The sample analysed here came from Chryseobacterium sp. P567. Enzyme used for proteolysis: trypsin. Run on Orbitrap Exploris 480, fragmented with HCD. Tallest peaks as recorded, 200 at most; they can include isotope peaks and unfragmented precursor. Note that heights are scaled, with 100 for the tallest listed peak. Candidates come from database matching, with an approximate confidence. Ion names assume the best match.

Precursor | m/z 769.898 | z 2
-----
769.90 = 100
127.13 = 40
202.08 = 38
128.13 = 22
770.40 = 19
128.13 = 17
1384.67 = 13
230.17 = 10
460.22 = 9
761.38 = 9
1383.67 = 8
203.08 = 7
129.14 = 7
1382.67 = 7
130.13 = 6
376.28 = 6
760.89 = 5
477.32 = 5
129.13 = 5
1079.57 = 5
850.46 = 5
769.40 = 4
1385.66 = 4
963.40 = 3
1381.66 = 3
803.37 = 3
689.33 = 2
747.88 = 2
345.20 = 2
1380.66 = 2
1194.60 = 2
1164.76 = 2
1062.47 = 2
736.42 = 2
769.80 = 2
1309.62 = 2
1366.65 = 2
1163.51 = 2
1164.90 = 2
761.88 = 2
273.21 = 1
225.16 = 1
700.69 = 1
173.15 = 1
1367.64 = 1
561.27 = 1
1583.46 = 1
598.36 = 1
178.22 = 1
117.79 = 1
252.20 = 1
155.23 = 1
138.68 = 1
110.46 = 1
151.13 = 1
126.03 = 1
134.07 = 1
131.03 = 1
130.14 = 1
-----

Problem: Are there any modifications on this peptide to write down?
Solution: Yes, a TMT 6/10/11-plex tag on the N-terminus, carbamidomethylation on C6 and a TMT 6/10/11-plex tag on K9.

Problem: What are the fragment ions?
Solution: precursor 2+ at 769.90 | reporter at 127.13 | reporter at 128.13 | precursor 2+ isotope at 770.40 | reporter at 128.13 | whole tag at 230.17 | b2 at 460.22 | precursor-NH3 2+ at 761.38 | reporter at 129.14 | reporter at 130.13 | y1 at 376.28 | precursor-H2O 2+ at 760.89 | y2 at 477.32 | reporter at 129.13 | y7 at 1079.57 | y5 at 850.46 | b6 at 963.40 | b5 at 803.37 | b4 at 689.33 | b1 at 345.20 | y8 at 1194.60 | b7 at 1062.47 | y4 at 736.42 | b8 at 1163.51 | precursor-NH3 2+ isotope at 761.88 | b3 at 561.27 | reporter at 130.14

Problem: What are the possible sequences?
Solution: (tmt)-DDTQNC(cam)VTK(tmt)
Match confidence: 99%
Competing matches: none found